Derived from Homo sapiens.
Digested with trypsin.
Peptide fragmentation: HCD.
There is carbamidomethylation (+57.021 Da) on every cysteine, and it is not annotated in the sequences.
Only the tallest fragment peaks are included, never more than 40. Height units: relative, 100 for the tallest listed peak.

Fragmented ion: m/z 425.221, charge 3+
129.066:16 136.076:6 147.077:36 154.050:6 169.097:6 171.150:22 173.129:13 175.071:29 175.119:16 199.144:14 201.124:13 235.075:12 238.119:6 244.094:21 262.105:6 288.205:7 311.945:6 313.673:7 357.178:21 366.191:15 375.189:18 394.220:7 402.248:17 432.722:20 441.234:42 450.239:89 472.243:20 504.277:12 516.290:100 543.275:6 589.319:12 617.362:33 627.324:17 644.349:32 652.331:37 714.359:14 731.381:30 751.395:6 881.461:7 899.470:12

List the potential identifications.
SSSLPASQNNLR - confident

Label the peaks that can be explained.
147.077 = a2, 169.097 = internal-PA, 173.129 = internal-SL-CO, 175.071 = b2, 175.119 = y1, 201.124 = internal-SL, 244.094 = b3-H2O, 262.105 = b3, 288.205 = y2, 357.178 = b4-H2O, 366.191 = y6++, 375.189 = b4, 402.248 = y3, 441.234 = y8-H2O++, 450.239 = y8++, 472.243 = b5, 516.290 = y4, 543.275 = b6, 627.324 = y5-NH3, 644.349 = y5, 714.359 = y6-NH3, 731.381 = y6, 881.461 = y8-H2O, 899.470 = y8

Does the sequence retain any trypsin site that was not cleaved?
None.

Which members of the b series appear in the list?
b2, b3, b4, b5 and b6.